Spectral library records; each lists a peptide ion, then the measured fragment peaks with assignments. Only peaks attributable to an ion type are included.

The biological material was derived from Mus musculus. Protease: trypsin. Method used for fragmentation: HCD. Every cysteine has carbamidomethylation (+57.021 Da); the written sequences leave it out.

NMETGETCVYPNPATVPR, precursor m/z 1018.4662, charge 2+
851.473 [999] "y8" | 1014.537 [555] "y9" | 272.172 [468] "y2" | 246.091 [315] "b2" | 640.377 [248] "y6" | 375.133 [200] "b3" | 1273.637 [198] "y11" | 1374.686 [186] "y12" | 218.096 [163] "a2" | 1113.604 [150] "y10" |
175.119 [124] "y1" | 371.240 [108] "y3" | 1560.746 [102] "y14" | 472.287 [99] "y4" | 229.064 [69] "b2-17" | 288.119 [60] "internal-ETG" | 476.180 [58] "b4" | 754.421 [56] "y7" | 1661.788 [52] "y15" | 136.076 [48] "Y immonium" |
213.087 [44] "internal-ET-18" | 187.071 [42] "internal-GE" | 261.090 [42] "internal-ME" | 1503.723 [40] "y13" | 104.053 [38] "M immonium" | 362.137 [35] "internal-MET" | 361.153 [34] "internal-TCV" | 102.055 [33] "E immonium" | 662.245 [33] "b6" | 745.284 [32] "b7-18" |
459.153 [31] "b4-17" | 262.086 [31] "internal-TC" | 389.166 [30] "internal-TGET" | 474.231 [30] "internal-VYPN" | 212.103 [29] "internal-PN" | 737.392 [28] "y7-17" | 231.097 [27] "internal-ET" | 481.240 [27] "internal-PNPAT" | 255.145 [27] "y2-17" | 358.106 [27] "b3-17" |
543.323 [26] "y5" | 645.221 [18] "b6-17" | 357.121 [17] "b3-18" | 270.144 [16] "internal-PAT" | 533.201 [16] "b5" | 232.111 [16] "internal-CV-28" | 260.107 [16] "internal-CV"
Confidence: 99%

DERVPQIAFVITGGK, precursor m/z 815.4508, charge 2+
362.202 [999] "y4" | 757.936 [914] "y14^2" | 261.155 [713] "y3" | 1155.612 [504] "b10" | 120.081 [477] "F immonium" | 129.102 [444] "y1-18" | 475.287 [423] "y5" | 204.134 [399] "y2" | 1056.545 [390] "b9" | 528.776 [372] "b9^2" |
455.243 [336] "b8^2" | 909.477 [314] "b8" | 147.112 [305] "y1" | 1268.697 [288] "b11" | 1240.704 [216] "a11" | 500.244 [205] "b4" | 1127.617 [196] "a10" | 1130.654 [184] "y11" | 130.086 [179] "y1-17" | 574.355 [179] "y6" |
838.437 [173] "b7" | 401.178 [150] "b3" | 721.423 [139] "y7" | 725.361 [131] "b6" | 578.311 [131] "b10^2" | 806.945 [130] "parent-18^2 iso1" | 792.460 [124] "y8" | 1369.745 [122] "b12" | 693.917 [120] "y13^2 iso1" | 226.118 [117] "internal-PQ" |
187.107 [114] "y2-17" | 1426.768 [110] "b13" | 186.123 [105] "y2-18" | 1483.791 [99] "b14" | 215.139 [98] "internal-IT" | 693.415 [96] "y13^2" | 806.441 [96] "parent-18^2" | 458.260 [95] "y5-17" | 318.178 [89] "internal-AFV" | 810.444 [87] "a7" |
216.097 [83] "internal-TGG" | 384.150 [83] "b3-17" | 1028.544 [82] "a9" | 244.128 [81] "y3-17" | 339.203 [71] "internal-PQI" | 748.932 [70] "y14-18^2" | 344.192 [44] "y4-18" | 159.076 [42] "internal-TG" | 187.144 [41] "internal-IT-28" | 446.235 [40] "b8-18^2" |
101.071 [37] "Q immonium"
Confidence: 99%

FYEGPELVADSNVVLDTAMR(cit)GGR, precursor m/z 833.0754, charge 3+
283.143 [999] "a2" | 289.161 [860] "y3" | 977.481 [856] "y9" | 864.398 [786] "y8" | 120.081 [645] "F immonium" | 577.285 [620] "y5" | 749.369 [594] "y7" | 960.453 [558] "y9-17" | 136.076 [517] "Y immonium" | 311.138 [481] "b2" |
836.382 [480] "b7" | 1076.549 [466] "y10" | 847.372 [454] "y8-17" | 648.327 [427] "y6" | 1059.523 [348] "y10-17" | 185.165 [335] "internal-LV-28" | 732.343 [308] "y7-17" | 232.140 [261] "y2" | 625.320 [254] "internal-PELVAD" | 446.245 [248] "y4" |
1322.592 [241] "b12" | 340.186 [241] "internal-PEL" | 175.119 [206] "y1" | 560.261 [206] "y5-17" | 284.123 [192] "internal-EGP" | 213.160 [181] "internal-LV" | 388.146 [178] "internal-ADSN" | 229.118 [178] "internal-LD" | 187.071 [177] "internal-EG" | 397.209 [155] "internal-GPEL" |
202.082 [154] "internal-SN" | 631.298 [153] "y6-17" | 1006.491 [146] "b9" | 227.102 [137] "internal-PE" | 201.123 [135] "internal-LD-28" | 723.298 [134] "b6" | 286.140 [132] "internal-VAD" | 497.202 [132] "b4" | 808.384 [128] "a7" | 1421.659 [126] "b13" |
846.386 [77] "y8-18" | 171.149 [74] "internal-VV-28" | 1304.577 [71] "b12-18" | 1208.544 [70] "b11" | 301.150 [70] "internal-SNV" | 440.181 [69] "b3" | 429.219 [67] "y4-17" | 959.472 [67] "y9-18" | 818.370 [63] "b7-18" | 469.205 [63] "a4" |
416.177 [62] "internal-DSNV" | 1121.513 [59] "b10" | 199.144 [59] "internal-VV" | 173.092 [54] "internal-TA"
Confidence: 90%

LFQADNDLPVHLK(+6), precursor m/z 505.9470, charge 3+
599.397 [999] "y5" | 120.081 [940] "F immonium" | 233.165 [554] "a2" | 110.072 [480] "H immonium" | 403.276 [376] "y3" | 334.187 [293] "internal-PVH" | 251.150 [265] "internal-HL" | 101.071 [236] "Q immonium" | 300.202 [210] "y5^2" | 447.271 [182] "internal-LPVH" |
261.159 [174] "b2" | 276.134 [152] "internal-FQ" | 389.218 [147] "b3" | 266.217 [134] "y2" | 502.343 [127] "y4" | 135.122 [115] "y1-18" | 712.480 [114] "y6" | 230.077 [101] "internal-DN" | 153.133 [94] "y1" | 223.155 [92] "internal-HL-28" |
804.350 [79] "b7" | 345.104 [75] "internal-DND" | 619.333 [73] "y11-18^2" | 172.108 [69] "internal-QA-28" | 200.103 [66] "internal-QA" | 136.106 [64] "y1-17" | 416.141 [61] "internal-ADND" | 169.133 [60] "internal-PV-28" | 237.134 [59] "internal-VH" | 1056.576 [56] "y9" |
827.510 [50] "y7" | 460.256 [46] "b4" | 385.266 [46] "y3-18" | 315.130 [46] "internal-QAD" | 1127.614 [45] "y10" | 183.149 [42] "internal-LP-28" | 211.144 [41] "internal-LP" | 197.128 [39] "internal-PV" | 575.282 [35] "b5" | 347.172 [32] "internal-FQA" |
941.548 [31] "y8" | 350.218 [25] "internal-VHL" | 787.326 [23] "b7-17"
Confidence: 99%

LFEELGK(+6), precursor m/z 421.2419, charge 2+
120.081 [999] "F immonium" | 233.165 [325] "a2" | 728.391 [242] "y6" | 581.323 [239] "y5" | 210.154 [216] "y2" | 135.122 [215] "y1-18" | 323.238 [208] "y3" | 153.133 [140] "y1" | 563.313 [97] "y5-18" | 406.160 [96] "internal-FEE" |
452.281 [79] "y4" | 277.118 [77] "internal-FE" | 259.092 [71] "internal-EE" | 136.106 [64] "y1-17" | 102.055 [59] "E immonium" | 192.144 [52] "y2-18" | 261.159 [47] "b2" | 434.270 [43] "y4-18" | 249.123 [40] "internal-FE-28" | 354.165 [24] "internal-EEL-18" |
241.082 [18] "internal-EE-18" | 143.118 [18] "internal-LG-28" | 231.098 [17] "internal-EE-28" | 372.176 [17] "internal-EEL" | 519.243 [15] "b4" | 491.251 [14] "a4" | 171.113 [13] "internal-LG"
Confidence: 99%